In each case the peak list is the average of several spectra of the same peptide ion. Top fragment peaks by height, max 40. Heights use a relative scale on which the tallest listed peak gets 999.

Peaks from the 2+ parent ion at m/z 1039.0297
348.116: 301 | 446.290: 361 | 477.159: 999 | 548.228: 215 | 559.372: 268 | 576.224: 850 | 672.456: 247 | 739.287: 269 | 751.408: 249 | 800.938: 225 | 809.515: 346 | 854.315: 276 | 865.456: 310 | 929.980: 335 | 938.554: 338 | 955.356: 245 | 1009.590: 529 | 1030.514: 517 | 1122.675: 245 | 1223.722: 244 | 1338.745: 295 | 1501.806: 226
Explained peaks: b3 at 348.116; y4 at 446.290; b4 at 477.159; a5 at 548.228; y5 at 559.372; b5 at 576.224; y6 at 672.456; b6 at 739.287; y13^2+ at 751.408; y14^2+ at 800.938; y7 at 809.515; b7 at 854.315; y15^2+ at 865.456; y16^2+ at 929.980; y8 at 938.554; b8 at 955.356; y9 at 1009.590; prec-17^2+ at 1030.514; y10 at 1122.675; y11 at 1223.722; y12 at 1338.745; y13 at 1501.806
Likeliest peptide: SMEEVYDTLAEHLLSVLK (very strong, 99%)
Mods: none | Monoisotopic mass: 2076.0449 Da | Matched intensity: 100% | Cleavages seen: 13 of 17 | Stretches of unproven order: S1-M2, S15-K18

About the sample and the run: organism=Zea mays. Fragmentation by CID.